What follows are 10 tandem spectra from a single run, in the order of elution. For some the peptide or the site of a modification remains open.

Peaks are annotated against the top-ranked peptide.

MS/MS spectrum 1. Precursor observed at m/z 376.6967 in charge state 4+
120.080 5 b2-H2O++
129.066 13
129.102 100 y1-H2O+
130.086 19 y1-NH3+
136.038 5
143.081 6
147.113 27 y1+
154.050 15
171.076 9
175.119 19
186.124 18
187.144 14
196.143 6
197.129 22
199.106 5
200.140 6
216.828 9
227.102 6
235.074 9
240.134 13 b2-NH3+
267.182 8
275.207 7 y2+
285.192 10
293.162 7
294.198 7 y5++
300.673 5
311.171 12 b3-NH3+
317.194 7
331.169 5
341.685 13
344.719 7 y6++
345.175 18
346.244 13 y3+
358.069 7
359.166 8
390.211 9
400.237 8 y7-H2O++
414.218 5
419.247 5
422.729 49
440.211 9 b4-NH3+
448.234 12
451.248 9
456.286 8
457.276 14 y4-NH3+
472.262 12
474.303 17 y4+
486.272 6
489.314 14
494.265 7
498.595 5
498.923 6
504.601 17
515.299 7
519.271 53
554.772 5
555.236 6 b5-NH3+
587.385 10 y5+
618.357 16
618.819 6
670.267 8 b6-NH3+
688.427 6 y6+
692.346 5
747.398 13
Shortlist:
* QKAEDDETLQAKK: near certain, 99%
Mods: none | Bonds covered: 6 of 12 | Protein's organism: Mus musculus | Measured neutral mass: 1502.758 Da

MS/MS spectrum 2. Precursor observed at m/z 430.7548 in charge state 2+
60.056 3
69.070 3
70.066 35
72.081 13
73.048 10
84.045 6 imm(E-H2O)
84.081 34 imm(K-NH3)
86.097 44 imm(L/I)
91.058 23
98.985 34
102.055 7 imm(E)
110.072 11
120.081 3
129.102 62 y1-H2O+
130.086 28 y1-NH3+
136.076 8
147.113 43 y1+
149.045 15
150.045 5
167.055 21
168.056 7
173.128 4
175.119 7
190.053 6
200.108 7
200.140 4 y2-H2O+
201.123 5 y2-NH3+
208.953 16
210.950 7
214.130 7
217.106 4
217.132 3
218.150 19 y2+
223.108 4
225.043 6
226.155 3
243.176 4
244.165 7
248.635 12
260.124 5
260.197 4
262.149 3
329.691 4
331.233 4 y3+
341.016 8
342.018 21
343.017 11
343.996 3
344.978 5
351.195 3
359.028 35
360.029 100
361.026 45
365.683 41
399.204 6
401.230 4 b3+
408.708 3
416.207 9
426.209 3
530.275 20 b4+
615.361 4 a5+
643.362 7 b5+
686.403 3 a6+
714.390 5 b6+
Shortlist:
* RMIEIAK: very likely, 95%
Mods: none | Bonds covered: 4 of 6 | Protein's organism: Mus musculus | Measured neutral mass: 859.495 Da

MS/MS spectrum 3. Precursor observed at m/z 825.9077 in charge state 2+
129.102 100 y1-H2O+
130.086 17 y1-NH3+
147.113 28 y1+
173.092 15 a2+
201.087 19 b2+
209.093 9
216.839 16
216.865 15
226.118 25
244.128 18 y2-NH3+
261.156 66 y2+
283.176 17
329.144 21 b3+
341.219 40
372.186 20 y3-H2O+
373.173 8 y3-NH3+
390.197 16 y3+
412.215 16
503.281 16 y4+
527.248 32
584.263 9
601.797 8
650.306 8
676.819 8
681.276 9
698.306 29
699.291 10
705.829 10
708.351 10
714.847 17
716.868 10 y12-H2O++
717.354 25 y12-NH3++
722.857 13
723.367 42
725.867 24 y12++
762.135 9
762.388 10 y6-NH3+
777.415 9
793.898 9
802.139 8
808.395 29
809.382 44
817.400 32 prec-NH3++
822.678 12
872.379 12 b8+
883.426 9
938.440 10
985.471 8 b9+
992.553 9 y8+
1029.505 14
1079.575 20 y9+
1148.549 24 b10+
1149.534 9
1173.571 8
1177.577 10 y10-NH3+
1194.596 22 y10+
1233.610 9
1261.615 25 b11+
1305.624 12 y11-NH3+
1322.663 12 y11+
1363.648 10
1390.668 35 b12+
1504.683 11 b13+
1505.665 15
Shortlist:
* AEQQDSGRLYLENK: near certain, 99%
Mods: none | Bonds covered: 11 of 13 | Protein's organism: Mus musculus | Measured neutral mass: 1649.801 Da

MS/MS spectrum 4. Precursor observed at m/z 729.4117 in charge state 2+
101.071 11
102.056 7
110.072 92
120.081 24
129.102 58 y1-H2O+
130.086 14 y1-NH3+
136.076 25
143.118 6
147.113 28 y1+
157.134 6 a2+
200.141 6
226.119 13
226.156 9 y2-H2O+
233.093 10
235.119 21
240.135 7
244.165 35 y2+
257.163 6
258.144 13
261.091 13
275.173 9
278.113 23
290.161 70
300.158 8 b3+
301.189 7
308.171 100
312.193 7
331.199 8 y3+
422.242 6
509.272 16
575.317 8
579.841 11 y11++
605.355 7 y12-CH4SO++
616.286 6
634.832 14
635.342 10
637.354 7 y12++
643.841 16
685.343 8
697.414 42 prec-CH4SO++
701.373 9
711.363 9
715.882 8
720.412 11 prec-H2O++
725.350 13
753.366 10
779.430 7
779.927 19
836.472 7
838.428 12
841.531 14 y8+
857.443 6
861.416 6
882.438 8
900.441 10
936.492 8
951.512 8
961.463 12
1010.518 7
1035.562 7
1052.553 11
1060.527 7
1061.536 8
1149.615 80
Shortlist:
* LADM[Oxidation]GIAIRVASPK: very likely, 90%
Mods: oxidation on M4 | Bonds covered: 6 of 13 | Protein's organism: Mus musculus | Measured neutral mass: 1456.809 Da
Likely interfering peptide: GIHPTIISESFQK, 2+, precursor 728.89. Ions: y2+ (275.173), b3+ (308.171), y3+ (422.242), y4+ (509.272), y6+ (725.350), y10+ (1149.615)

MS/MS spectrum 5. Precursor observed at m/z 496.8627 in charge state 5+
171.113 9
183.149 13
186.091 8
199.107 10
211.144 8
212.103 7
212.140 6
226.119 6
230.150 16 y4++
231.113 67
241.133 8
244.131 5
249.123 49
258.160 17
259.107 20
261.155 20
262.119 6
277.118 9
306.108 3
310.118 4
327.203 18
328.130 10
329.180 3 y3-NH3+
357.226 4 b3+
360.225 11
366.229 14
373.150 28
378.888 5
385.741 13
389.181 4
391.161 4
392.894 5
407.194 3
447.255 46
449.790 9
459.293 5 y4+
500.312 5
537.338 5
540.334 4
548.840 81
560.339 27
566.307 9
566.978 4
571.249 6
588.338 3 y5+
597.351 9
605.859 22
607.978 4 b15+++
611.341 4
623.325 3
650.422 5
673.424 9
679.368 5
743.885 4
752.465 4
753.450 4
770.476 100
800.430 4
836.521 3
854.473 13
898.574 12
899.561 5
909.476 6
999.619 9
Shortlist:
* RSIQEELQHLRQSSEAEIQAK: toss-up, 60%
Measured neutral mass: 2479.277 Da
Likely interfering peptide: EFNPTKPLLSVNK, 3+, precursor 496.28. Ions: y2+ (261.155), b2+ (277.118), y3+ (360.225), b3+ (391.161), y4+ (447.255), y5+ (560.339), y6+ (673.424), y7+ (770.476), y8+ (898.574), y9+ (999.619)

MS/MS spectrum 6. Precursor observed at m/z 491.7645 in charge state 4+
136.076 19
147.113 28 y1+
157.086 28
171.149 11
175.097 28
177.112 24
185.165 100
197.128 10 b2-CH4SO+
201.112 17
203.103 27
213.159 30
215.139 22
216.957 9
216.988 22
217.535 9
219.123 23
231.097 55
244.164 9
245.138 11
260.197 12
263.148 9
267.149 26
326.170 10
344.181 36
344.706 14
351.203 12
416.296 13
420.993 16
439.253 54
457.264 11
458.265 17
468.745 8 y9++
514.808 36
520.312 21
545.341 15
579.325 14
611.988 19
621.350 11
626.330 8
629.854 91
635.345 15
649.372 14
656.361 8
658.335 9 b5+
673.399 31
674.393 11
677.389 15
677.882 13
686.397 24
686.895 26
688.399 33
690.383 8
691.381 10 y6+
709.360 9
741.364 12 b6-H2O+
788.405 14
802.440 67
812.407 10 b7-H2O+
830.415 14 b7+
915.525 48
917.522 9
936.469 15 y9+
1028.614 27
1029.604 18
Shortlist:
* M[Oxidation]LHFLTAVVGSTCDVKVK: very likely, 90%
Mods: oxidation on M1 | Bonds covered: 5 of 17 | Protein's organism: Mus musculus | Measured neutral mass: 1963.029 Da
Likely interfering peptide: VLTELLEQERLK, 3+, precursor 490.96. Ions: b2+ (213.159), y2+ (260.197), y3+ (416.296), y4+ (545.341), y5+ (673.399), y6+ (802.440), y7+ (915.525), y8+ (1028.614)

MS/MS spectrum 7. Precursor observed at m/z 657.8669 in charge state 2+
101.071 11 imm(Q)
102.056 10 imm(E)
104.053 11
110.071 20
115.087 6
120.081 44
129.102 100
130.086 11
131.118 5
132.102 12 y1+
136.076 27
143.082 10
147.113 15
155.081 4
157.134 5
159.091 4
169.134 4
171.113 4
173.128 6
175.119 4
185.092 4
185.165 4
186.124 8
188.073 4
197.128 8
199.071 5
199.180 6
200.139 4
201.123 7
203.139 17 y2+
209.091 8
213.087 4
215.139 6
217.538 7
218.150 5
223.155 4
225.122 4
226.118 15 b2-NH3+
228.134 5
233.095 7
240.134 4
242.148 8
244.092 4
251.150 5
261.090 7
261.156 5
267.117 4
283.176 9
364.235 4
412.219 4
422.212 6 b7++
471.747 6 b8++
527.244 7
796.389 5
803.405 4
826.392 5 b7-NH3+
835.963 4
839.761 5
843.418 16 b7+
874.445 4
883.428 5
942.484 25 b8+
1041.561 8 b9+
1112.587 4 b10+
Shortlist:
* KNTIQEEVVAAL: very likely, 90%
Mods: none | Bonds covered: 5 of 11 | Protein's organism: Mus musculus | Measured neutral mass: 1313.719 Da

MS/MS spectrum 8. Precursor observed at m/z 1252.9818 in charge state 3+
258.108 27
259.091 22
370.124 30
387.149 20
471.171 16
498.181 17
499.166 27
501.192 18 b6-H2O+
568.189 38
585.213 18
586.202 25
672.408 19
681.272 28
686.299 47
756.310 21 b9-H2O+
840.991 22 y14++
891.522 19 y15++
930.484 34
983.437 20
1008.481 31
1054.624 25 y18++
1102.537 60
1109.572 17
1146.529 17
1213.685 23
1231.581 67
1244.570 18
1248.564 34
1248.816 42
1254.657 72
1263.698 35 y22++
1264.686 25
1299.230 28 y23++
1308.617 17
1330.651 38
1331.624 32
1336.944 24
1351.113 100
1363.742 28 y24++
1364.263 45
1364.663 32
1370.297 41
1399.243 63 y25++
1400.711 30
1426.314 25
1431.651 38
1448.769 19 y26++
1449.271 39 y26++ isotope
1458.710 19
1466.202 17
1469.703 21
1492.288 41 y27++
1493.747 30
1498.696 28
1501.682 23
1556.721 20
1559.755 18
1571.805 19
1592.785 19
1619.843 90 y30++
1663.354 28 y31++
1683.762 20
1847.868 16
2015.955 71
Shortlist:
* GSASESPSASVAEATTTDVQVTPTALLQLDREQIRK: very likely, 90%
Mods: none | Bonds covered: 11 of 35 | Protein's organism: Mus musculus | Measured neutral mass: 3755.924 Da

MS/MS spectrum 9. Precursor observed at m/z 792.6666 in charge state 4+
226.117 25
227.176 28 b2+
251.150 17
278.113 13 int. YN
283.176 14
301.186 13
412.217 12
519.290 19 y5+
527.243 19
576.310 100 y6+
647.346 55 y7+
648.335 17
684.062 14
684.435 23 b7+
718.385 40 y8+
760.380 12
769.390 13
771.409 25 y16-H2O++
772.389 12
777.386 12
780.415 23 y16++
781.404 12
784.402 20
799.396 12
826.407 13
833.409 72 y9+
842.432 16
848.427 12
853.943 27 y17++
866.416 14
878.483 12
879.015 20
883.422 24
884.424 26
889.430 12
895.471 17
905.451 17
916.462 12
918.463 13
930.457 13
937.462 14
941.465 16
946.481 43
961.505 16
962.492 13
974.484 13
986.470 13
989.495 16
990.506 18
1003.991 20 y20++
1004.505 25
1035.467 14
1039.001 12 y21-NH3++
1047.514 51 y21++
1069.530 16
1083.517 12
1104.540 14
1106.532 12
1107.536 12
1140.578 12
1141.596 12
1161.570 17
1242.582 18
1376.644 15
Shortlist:
* ILASSLVYNISDGQFASRADLIDAAGSSLGR: very likely, 90%
Mods: none | Bonds covered: 11 of 30 | Protein's organism: Mus musculus | Measured neutral mass: 3166.637 Da

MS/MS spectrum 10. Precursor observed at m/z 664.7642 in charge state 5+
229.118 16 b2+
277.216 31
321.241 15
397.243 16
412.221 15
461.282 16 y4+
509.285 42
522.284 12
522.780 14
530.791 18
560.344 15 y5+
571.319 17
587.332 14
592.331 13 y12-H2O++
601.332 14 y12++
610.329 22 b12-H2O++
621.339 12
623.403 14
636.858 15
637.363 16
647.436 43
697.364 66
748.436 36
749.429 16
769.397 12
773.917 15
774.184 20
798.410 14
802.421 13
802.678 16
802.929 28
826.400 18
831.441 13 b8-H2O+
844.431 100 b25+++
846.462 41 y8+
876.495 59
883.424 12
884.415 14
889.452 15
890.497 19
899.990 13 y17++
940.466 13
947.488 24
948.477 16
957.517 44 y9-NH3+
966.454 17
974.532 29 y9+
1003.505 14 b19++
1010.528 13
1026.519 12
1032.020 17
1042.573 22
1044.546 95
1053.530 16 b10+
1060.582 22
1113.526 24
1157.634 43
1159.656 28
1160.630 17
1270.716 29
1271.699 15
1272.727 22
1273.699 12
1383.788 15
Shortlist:
* IDLGVHVDGFIANVAHTFVIGVAQGTQVTGRK: toss-up, 60%
Measured neutral mass: 3318.785 Da
Likely interfering peptide: VLIEHGVQPSVIILLSLFSTPHGAK, 4+, precursor 664.64. Ions: y10+ (1044.546), y12+ (1270.716), b12+ (1272.727), y13+ (1383.788)

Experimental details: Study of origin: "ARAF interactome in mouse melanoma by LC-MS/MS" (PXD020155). Organism of origin: Mus musculus. Sample conditions: strain: NRAS-mutated mouse melanoma cells; material: cultured melanoma cells; medium: HAM F-12 with 10% fetal bovine serum; extract: anti-ARAF immunoprecipitation, on-bead tryptic digest. The protein sample was treated with trypsin for digestion. The peptide ions were fragmented by HCD; the mass spectrometer was Q Exactive HF-X.